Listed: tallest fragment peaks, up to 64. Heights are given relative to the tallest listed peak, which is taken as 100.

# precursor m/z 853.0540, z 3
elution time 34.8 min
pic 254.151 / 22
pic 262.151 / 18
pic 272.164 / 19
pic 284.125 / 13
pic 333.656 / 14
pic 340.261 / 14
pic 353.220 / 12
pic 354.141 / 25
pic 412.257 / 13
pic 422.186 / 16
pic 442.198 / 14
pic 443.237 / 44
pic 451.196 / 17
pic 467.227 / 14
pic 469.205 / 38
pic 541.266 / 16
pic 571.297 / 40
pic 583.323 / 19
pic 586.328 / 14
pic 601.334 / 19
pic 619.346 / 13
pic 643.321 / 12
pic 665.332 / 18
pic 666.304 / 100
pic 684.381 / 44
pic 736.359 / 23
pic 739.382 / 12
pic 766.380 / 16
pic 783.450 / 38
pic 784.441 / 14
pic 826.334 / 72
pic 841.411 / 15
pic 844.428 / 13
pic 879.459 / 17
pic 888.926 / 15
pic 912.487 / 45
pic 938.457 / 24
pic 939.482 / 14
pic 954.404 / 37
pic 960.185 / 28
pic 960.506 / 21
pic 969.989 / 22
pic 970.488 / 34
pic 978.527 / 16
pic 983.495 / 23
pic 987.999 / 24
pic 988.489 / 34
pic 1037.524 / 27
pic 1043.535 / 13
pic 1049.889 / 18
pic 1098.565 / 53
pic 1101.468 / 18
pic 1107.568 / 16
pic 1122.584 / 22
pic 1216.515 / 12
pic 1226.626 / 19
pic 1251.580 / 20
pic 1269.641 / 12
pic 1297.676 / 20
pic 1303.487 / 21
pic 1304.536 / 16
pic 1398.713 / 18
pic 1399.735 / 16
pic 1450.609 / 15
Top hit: GGPEGAPVTIVEFSDFQC(cam)PFC(cam)SR
Conf.: almost certain, 99%
Mods: carbamidomethylation on C18 and carbamidomethylation on C21 | Molecular formula: C112H165N29O36S2 | Monoisotopic mass: 2556.1413 Da | Precursor error: -0.5 ppm | Bond coverage: 12 of 22 | Residues the ladder does not order: G1-A6, P7-V8, F13-D15, P19-F20, S22-R23
Fragment ions:
- y2, 262.151
- y3, 422.186
- y5, 666.304
- y5++, 333.656
- y6, 826.334
- y7, 954.404
- y8, 1101.468
- y11, 1450.609
- b6, 469.205
- b8, 665.332
- b9, 766.380
- b10, 879.459
- b11, 978.527
- b12, 1107.568
- b6-H2O, 451.196
- b11-H2O, 960.506
- int GPE, 284.125
Likely interfering peptide: GLTVTFPSEQVTAQWEVLQGGGPR, 3+, precursor 853.11. Ions: b3 272.164, y5 443.237, y6 571.297, b6 619.346, y7 684.381, y8 783.450, y9 912.487, y10 1098.565, y11 1226.626, y12 1297.676, y13 1398.713

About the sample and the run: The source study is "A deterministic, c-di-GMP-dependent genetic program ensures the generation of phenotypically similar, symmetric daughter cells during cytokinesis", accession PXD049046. The sample was sourced from Myxococcus xanthus. Sample details: material: cells; treatment: biotin 100 µM and cephalexin 35 µg/ml; time: 4 h; medium: 1% CTT liquid medium; extract: streptavidin enrichment of biotinylated proteins, on-bead tryptic digest. The enzyme used for digestion was trypsin. Instrument = Orbitrap Exploris 480; fragmentation = HCD.